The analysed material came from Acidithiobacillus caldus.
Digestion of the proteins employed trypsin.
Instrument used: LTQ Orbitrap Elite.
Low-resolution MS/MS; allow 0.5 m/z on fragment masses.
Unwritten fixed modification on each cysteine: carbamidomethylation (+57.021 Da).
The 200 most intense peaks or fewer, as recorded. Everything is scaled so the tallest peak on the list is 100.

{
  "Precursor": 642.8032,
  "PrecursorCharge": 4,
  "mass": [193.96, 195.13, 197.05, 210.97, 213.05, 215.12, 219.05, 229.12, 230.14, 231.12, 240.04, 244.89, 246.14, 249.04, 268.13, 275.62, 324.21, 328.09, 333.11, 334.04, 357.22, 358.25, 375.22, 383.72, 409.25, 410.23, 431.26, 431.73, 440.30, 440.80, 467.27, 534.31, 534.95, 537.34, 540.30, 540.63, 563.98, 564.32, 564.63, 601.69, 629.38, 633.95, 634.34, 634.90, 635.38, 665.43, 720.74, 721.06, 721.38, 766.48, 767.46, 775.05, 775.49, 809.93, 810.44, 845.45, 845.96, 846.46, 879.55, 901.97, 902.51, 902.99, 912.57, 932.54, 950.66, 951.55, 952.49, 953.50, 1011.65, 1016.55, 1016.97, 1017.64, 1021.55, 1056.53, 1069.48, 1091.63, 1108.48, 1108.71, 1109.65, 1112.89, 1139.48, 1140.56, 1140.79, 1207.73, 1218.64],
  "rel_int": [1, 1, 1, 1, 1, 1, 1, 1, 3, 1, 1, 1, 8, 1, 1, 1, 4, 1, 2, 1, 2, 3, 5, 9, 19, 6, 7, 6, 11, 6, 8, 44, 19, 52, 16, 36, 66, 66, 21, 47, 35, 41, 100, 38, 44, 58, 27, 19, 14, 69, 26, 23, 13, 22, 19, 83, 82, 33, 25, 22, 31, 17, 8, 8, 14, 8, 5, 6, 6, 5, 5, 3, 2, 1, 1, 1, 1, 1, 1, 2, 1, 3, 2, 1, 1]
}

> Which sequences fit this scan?
AQAARESGHGGGHEDSAALTQQYAR
Probability: 99%

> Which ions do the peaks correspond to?
  246.14 y2
  324.21 b4-H2O
  383.72 y6++
  409.25 y3
  410.23 y3 M+1
  440.30 y7++
  537.34 y4
  540.30 b12++
  564.32 b18+++
  601.69 b19+++
  665.43 y5
  720.74 b22+++
  766.48 y6
  767.46 y6 M+1
  809.93 b17++
  845.45 b18++
  879.55 y7
  901.97 b19++
  932.54 y8-H2O
  950.66 y8
  951.55 y8 M+1
  1016.55 b21++
  1021.55 y9
  1140.56 y22-H2O++

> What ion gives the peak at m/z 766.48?
The peak at m/z 766.48 is y6: the last 6 residues (TQQYAR), charge 1+.